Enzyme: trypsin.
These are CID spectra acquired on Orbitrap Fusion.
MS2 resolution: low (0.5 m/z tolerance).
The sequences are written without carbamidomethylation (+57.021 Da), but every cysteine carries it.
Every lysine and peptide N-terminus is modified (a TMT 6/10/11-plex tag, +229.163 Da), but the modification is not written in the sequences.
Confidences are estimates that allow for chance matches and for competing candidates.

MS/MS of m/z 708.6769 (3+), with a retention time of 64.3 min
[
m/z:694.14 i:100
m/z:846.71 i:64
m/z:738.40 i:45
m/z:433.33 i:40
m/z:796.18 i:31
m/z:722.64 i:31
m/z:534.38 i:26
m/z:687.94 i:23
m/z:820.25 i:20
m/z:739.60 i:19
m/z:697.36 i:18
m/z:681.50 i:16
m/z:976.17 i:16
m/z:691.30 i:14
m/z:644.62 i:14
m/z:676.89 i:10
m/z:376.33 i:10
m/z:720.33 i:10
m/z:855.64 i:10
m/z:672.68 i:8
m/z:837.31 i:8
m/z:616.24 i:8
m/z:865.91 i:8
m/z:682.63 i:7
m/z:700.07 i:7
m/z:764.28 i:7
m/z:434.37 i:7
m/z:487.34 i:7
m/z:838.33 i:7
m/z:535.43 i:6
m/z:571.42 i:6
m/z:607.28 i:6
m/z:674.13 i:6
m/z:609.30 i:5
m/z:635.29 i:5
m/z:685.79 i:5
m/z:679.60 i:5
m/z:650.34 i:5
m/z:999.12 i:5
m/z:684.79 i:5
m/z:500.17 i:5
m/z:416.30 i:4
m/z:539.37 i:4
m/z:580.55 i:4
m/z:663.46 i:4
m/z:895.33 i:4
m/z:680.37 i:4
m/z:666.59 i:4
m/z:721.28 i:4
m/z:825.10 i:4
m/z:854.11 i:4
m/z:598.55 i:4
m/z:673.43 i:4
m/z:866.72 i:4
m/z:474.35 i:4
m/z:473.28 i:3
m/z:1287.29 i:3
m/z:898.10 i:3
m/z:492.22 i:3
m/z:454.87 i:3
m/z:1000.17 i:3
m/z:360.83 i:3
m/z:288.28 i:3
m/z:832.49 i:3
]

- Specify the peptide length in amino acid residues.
  Its length is 14 residues.

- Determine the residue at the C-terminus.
  That is lysine (K).

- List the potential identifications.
  DTYECTCQVGFTGK - 0.99

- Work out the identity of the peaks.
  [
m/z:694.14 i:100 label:y10^2 or b9^2
m/z:846.71 i:64 label:b12^2
m/z:738.40 i:45 label:b4 or y5
m/z:433.33 i:40 label:y2
m/z:796.18 i:31 label:b11^2
m/z:722.64 i:31 label:b10^2
m/z:534.38 i:26 label:y3
m/z:687.94 i:23 label:none
m/z:820.25 i:20 label:none
m/z:739.60 i:19 label:none
m/z:697.36 i:18 label:none
m/z:681.50 i:16 label:y4
m/z:976.17 i:16 label:none
m/z:691.30 i:14 label:none
m/z:644.62 i:14 label:b8^2
m/z:676.89 i:10 label:none
m/z:376.33 i:10 label:y1
m/z:720.33 i:10 label:b4-18
m/z:855.64 i:10 label:none
m/z:672.68 i:8 label:none
m/z:837.31 i:8 label:none
m/z:616.24 i:8 label:none
m/z:865.91 i:8 label:b13-18^2
m/z:682.63 i:7 label:y4 M+1
m/z:700.07 i:7 label:none
m/z:764.28 i:7 label:none
m/z:434.37 i:7 label:y2 M+1
m/z:487.34 i:7 label:none
m/z:838.33 i:7 label:none
m/z:535.43 i:6 label:y3 M+1
m/z:571.42 i:6 label:none
m/z:607.28 i:6 label:none
m/z:674.13 i:6 label:none
m/z:609.30 i:5 label:b3
m/z:635.29 i:5 label:b8-18^2
m/z:685.79 i:5 label:none
m/z:679.60 i:5 label:none
m/z:650.34 i:5 label:none
m/z:999.12 i:5 label:none
m/z:684.79 i:5 label:none
m/z:500.17 i:5 label:none
m/z:416.30 i:4 label:y2-17
m/z:539.37 i:4 label:none
m/z:580.55 i:4 label:none
m/z:663.46 i:4 label:y4-18
m/z:895.33 i:4 label:none
m/z:680.37 i:4 label:none
m/z:666.59 i:4 label:none
m/z:721.28 i:4 label:b4-18 M+1
m/z:825.10 i:4 label:none
m/z:854.11 i:4 label:none
m/z:598.55 i:4 label:none
m/z:673.43 i:4 label:none
m/z:866.72 i:4 label:none
m/z:474.35 i:4 label:none
m/z:473.28 i:3 label:none
m/z:1287.29 i:3 label:none
m/z:898.10 i:3 label:none
m/z:492.22 i:3 label:none
m/z:454.87 i:3 label:none
m/z:1000.17 i:3 label:none
m/z:360.83 i:3 label:none
m/z:288.28 i:3 label:none
m/z:832.49 i:3 label:none
]